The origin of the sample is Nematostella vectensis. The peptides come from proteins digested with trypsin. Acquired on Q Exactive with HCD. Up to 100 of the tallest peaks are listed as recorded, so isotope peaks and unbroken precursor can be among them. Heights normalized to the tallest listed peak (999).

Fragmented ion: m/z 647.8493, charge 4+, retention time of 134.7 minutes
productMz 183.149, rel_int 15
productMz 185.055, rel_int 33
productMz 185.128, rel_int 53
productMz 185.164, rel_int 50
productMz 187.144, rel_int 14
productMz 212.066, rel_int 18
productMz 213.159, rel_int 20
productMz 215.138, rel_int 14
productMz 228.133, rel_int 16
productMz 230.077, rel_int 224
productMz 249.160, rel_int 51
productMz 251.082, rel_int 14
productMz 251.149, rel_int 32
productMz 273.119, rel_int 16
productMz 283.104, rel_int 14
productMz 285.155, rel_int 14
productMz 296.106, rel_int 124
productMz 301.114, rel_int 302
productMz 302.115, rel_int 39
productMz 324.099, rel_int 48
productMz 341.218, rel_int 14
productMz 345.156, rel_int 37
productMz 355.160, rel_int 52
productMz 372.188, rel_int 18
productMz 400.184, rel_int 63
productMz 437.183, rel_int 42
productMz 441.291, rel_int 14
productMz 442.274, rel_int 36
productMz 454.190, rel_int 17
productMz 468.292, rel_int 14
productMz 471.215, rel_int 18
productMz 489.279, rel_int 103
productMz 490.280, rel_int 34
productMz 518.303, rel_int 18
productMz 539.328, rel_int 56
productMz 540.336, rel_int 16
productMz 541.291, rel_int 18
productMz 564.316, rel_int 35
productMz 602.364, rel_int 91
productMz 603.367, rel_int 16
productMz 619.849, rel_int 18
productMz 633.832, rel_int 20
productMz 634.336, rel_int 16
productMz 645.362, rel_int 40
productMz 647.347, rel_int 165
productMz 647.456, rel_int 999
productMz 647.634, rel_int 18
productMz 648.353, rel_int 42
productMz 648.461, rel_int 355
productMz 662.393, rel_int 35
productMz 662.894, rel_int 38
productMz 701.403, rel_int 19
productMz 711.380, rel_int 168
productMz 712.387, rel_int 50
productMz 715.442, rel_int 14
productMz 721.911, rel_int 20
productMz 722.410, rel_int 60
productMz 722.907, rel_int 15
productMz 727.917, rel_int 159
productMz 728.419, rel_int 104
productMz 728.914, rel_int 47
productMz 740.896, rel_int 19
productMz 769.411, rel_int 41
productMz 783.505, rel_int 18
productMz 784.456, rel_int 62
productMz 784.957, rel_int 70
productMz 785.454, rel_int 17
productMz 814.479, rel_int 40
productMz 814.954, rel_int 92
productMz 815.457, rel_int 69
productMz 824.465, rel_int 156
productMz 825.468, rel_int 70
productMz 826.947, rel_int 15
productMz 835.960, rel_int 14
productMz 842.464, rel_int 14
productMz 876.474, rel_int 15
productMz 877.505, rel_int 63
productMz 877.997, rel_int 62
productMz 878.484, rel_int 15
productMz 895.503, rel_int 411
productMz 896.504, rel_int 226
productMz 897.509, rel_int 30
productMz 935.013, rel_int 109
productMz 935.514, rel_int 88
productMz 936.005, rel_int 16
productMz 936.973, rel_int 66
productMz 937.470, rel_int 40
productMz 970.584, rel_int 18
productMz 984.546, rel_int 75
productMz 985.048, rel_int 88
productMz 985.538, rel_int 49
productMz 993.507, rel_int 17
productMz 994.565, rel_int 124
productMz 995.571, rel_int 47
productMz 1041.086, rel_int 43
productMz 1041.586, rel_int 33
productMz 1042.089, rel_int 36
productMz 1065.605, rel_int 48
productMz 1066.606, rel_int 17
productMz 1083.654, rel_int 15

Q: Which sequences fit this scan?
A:
  AIC(+57.02)YIVDWLMIRPTLFQHLAK: 0.90

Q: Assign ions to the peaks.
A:
468.292: y4+
662.393: y11++
727.917: y12++ +M
784.456: y13++ +L
877.505: y14++ +W
935.013: y15++ +D
984.546: y16++ +V
1041.086: y17++ +I
185.128: b2+ +AI
345.156: b3+ +C(+57.02)
662.894: y11++ isotope
728.419: y12++ isotope
784.957: y13++ isotope
785.454: y13++ 2nd isotope
935.514: y15++ isotope
985.048: y16++ isotope
1041.586: y17++ isotope
1042.089: y17++ 2nd isotope

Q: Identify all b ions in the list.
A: b2 and b3.

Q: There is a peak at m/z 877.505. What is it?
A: Ion y14++ is the peak at m/z 877.505: the last 14 residues (WLMIRPTLFQHLAK), charge 2+.